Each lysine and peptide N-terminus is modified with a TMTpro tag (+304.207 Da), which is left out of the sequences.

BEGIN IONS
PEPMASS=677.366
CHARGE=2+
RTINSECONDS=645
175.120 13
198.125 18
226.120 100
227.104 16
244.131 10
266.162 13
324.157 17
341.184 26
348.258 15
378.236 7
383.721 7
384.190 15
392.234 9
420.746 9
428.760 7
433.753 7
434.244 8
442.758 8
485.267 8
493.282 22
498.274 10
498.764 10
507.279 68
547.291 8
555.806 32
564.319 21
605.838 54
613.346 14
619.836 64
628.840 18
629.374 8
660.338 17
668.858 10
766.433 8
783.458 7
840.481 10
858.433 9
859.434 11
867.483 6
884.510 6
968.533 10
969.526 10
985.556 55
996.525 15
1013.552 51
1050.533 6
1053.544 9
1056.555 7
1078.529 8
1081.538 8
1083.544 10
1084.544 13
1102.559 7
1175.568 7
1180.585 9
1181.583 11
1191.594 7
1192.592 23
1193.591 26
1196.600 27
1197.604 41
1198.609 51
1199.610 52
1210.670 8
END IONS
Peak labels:
226.12: y2-H2O
227.10: y2-NH3
244.13: y2
324.16: y3-NH3
341.18: y3
383.72: b4-NH3++
392.23: b4++
433.75: b5-H2O++
434.24: b5-NH3++
442.76: b5++
498.27: b6-H2O++
498.76: b6-NH3++
507.28: b6++
547.29: b7-NH3++
555.81: b7++
619.84: b8++
629.37: b3-NH3
668.86: precursor-NH3++
766.43: b4-NH3
783.46: b4
867.48: b5-NH3
884.51: b5
985.56: a6
996.53: b6-NH3
1013.55: b6
Candidates:
  RQGHTEPQP [very strong]
PTMs: only the fixed ones
Chemical formula: C51[13C]7H93N17[15N]2O18
Calculated mass: 1352.7122 Da
Matched intensity: 47%
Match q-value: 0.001
Protein: Cytosolic acyl coenzyme A thioester hydrolase (Acot7, Q91V12)
Location: 373-381
Protein's organism: Mus musculus
Stretches of unproven order: R1-H4

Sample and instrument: Species: Mus musculus. Experimental condition: run type: fraction series; material: hippocampus; fraction: 20. Cleaved with trypsin. Acquisition details: instrument Orbitrap Exploris 480, fragmentation HCD.